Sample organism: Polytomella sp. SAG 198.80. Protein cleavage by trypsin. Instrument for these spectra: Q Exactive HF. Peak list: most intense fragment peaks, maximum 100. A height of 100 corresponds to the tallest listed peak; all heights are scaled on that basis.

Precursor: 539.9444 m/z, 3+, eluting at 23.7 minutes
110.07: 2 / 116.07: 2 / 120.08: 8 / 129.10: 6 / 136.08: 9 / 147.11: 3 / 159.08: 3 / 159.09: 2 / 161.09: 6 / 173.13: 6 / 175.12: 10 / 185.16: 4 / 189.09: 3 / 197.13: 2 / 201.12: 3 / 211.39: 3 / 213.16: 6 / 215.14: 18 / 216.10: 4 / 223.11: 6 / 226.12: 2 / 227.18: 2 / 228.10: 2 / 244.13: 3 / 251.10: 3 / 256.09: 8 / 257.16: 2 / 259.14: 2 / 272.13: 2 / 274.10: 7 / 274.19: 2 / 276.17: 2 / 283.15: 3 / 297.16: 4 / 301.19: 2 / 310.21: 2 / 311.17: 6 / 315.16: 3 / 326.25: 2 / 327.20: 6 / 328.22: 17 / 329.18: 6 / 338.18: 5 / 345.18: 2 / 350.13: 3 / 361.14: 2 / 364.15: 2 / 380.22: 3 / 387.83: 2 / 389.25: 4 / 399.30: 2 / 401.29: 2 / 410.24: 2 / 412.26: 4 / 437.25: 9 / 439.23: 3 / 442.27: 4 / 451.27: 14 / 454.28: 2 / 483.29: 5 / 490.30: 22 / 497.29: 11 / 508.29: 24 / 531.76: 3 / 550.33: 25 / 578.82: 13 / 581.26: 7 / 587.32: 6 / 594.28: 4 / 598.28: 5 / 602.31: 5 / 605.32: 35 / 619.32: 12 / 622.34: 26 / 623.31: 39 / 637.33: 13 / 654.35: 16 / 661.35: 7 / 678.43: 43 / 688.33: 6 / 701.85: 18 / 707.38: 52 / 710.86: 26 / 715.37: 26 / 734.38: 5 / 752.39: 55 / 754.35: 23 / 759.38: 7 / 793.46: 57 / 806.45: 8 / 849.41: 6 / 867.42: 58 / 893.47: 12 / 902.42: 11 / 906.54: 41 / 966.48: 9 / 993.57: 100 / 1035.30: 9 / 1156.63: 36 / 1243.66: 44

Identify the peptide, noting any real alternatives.
TSGESYSLDKVIYR
Certainty: near certain

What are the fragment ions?
| m/z | ion |
|---|---|
| 993.57 | y8 |
| 793.46 | y6 |
| 1243.66 | y10 |
| 678.43 | y5 |
| 906.54 | y7 |
| 1156.63 | y9 |
| 715.37 | y12²⁺ |
| 622.34 | y10²⁺ |
| 550.33 | y4 |
| 451.27 | y3 |
| 578.82 | y9²⁺ |
| 497.29 | y8²⁺ |
| 175.12 | y1 |
| 136.08 | immonium Y |
| 256.09 | internal SGE-H2O |
| 274.10 | internal SGE |
| 161.09 | a2 |
| 338.18 | y2 |
| 189.09 | b2 |
| 228.10 | b3-H2O |
Another precursor seems to contribute: KSPVAGNVDFDTLTR, charge 3, m/z 540.62; its peaks: y2 276.17, y3 389.25, b5 483.29, y4 490.30, y5 605.32, y6 752.39, y7 867.42